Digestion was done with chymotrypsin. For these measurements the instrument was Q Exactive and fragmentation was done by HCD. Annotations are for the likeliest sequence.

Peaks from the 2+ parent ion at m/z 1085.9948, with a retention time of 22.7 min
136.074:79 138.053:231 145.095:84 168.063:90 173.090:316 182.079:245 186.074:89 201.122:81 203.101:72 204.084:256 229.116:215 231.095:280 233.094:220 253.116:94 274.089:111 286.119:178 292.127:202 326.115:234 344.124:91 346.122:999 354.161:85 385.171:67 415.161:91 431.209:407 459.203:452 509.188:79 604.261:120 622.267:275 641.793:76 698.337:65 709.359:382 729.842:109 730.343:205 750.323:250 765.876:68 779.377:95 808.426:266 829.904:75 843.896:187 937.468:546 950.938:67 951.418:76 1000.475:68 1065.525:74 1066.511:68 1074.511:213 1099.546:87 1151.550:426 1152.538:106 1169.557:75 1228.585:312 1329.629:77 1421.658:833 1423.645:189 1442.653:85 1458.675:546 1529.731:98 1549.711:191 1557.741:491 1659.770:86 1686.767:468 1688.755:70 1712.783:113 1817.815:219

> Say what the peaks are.
182.079 y1, 253.116 y2, 354.161 y3, 1421.658 y13, 1549.711 y14, 1712.783 y15, 231.095 b2, 346.122 b3, 459.203 b4, 622.267 b5, 750.323 b6, 1074.511 b9, 1329.629 b12, 1458.675 b13, 729.842 b13++, 1557.741 b14, 779.377 b14++, 1686.767 b15, 843.896 b15++, 1817.815 b16, 604.261 b5-H2O, 950.938 b17-H2O++, 951.418 b17-NH3++, 203.101 a2, 431.209 a4, 145.095 TA-CO internal, 173.090 TA internal, 201.122 DI-CO internal, 229.116 DI internal, 233.094 MT internal, 292.127 YQ internal, 136.074 imm Y

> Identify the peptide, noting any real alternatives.
TEDIYQPRAPSAEVEMTAY (secure, 99%)

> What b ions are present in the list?
b2, b3, b4, b5, b6, b9, b12, b13, b14, b15 and b16.